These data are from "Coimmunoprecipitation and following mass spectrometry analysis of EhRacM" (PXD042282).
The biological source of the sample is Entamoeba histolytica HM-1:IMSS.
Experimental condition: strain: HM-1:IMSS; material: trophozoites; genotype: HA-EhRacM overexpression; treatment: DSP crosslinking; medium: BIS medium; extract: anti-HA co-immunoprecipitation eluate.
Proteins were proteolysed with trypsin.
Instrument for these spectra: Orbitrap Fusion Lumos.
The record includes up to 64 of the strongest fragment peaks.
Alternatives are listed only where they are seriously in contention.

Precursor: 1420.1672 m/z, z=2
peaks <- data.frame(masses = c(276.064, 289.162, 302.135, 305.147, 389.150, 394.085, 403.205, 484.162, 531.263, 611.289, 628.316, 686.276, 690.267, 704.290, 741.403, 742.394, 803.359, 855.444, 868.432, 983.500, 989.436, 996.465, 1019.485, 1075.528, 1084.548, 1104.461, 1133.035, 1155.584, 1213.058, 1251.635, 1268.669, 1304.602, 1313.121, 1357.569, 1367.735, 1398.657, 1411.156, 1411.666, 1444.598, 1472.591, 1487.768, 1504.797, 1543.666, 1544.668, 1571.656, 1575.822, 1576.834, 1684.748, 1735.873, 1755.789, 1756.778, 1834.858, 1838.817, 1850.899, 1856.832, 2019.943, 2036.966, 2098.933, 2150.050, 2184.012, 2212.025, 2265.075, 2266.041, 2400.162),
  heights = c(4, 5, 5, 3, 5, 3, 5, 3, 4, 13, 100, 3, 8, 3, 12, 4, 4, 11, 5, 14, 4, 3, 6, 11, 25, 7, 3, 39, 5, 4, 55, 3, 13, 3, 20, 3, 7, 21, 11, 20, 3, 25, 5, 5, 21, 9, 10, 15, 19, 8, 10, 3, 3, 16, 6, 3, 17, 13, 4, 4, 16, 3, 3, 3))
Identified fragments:
internal-C(+57.02)D: 276.064
y_2: 289.162
b_3: 302.135
internal-IC(+57.02)D: 389.150
y_3: 403.205
internal-DC(+57.02)AH: 484.162
y_4: 531.263
y_5-NH3: 611.289
y_5: 628.316
b_6: 690.267
y_6: 741.403
b_7: 803.359
y_7: 855.444
y_15++: 868.432
y_8: 983.500
b_8: 989.436
y_18++: 1075.528
y_9: 1084.548
b_9: 1104.461
y_19++: 1133.035
y_10: 1155.584
y_20++: 1213.058
y_11-NH3: 1251.635
y_11: 1268.669
y_22-NH3++: 1304.602
y_22++: 1313.121
y_12: 1367.735
prec-H2O++: 1411.156
prec-NH3++: 1411.666
a_12: 1444.598
b_12: 1472.591
y_13-NH3: 1487.768
y_13: 1504.797
a_13: 1543.666
a_13 isotope: 1544.668
b_13: 1571.656
y_14: 1575.822
y_14 isotope: 1576.834
b_14: 1684.748
y_15: 1735.873
b_15: 1755.789
b_16-H2O: 1838.817
y_16: 1850.899
b_16: 1856.832
y_17-NH3: 2019.943
y_17: 2036.966
b_18: 2098.933
y_18: 2150.050
a_19: 2184.012
b_19: 2212.025
y_19: 2265.075
Plausible peptides:
1) VDSIC(+57.02)DLWDC(+57.02)AHVLATQNIPQNNR (firm, 99%)
Elemental formula: C119H187N37O40S2
Error: +0.7 ppm
Backbone bonds with an ion: 21 of 23
Protein: Acetyl-CoA synthetase, putative (EHI_178960, C4LUV9)
Protein positions: 275-298
Species: Entamoeba histolytica
Neutral mass: 2838.320 Da
Stretches of unproven order: V1-D2, N23-R24